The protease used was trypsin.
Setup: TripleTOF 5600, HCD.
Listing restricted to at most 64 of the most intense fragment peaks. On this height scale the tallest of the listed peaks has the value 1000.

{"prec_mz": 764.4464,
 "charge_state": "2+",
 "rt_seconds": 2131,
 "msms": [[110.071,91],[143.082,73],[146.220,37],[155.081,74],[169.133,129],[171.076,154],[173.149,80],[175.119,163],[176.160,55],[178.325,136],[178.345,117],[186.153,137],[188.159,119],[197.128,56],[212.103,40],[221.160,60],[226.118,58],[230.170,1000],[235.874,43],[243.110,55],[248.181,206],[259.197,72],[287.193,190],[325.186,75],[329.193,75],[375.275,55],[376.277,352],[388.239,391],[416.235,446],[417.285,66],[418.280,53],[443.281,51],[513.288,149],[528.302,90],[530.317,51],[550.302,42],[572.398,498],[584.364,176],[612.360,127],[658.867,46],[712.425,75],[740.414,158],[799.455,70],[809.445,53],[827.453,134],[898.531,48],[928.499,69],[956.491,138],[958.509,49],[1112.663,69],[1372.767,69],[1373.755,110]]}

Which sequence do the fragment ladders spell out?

The precursor, m/z 764.4464 with charge state 2+, has neutral mass 1526.878 Da.

y ions in order from the C-terminus, measured from water plus a proton (19.018):
y1 376.277: +357.259 = K(+229.16)
y3 572.398: +196.121 = perhaps P + V (order unknown)
y 1112.663: +540.265 = a gap of unknown composition
Gap from the last y ion to MH+: 415.22 = perhaps W, or A + D, or E + G, after taking off the terminal +229.16 (order unknown)

We read the b series from the N-terminus, starting from a proton (1.007):
b1 287.193: +286.186 = G with the terminal +229.16
b2 416.235: +129.042 = E
b3 513.288: +97.053 = P
b4 612.360: +99.072 = V
b5 740.414: +128.054 = Q
b6 827.453: +87.039 = S
b7 956.491: +129.038 = E
From the last b ion to the whole peptide (MH+ - H2O): 553.38 = a gap of unknown composition

From these steps alone: (tmt)-GEPVQSE[196.121]K(tmt).

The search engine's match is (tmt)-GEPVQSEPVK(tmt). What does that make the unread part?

196.121 = PV (calculated 196.121)
Calculated mass 1526.871 Da; observed 1526.878 Da.

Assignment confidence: 99%
Labelled peaks:
ion	m/z
y1	376.277
y3	572.398
y8	1112.663
b1	287.193
b2	416.235
b3	513.288
b4	612.360
b5	740.414
b6	827.453
b7	956.491
b6-H2O	809.445
a1	259.197
a2	388.239
a4	584.364
a5	712.425
a6	799.455
a7	928.499
internal PV-CO	169.133
internal PV	197.128
internal PVQ	325.186
cleaved tag	230.170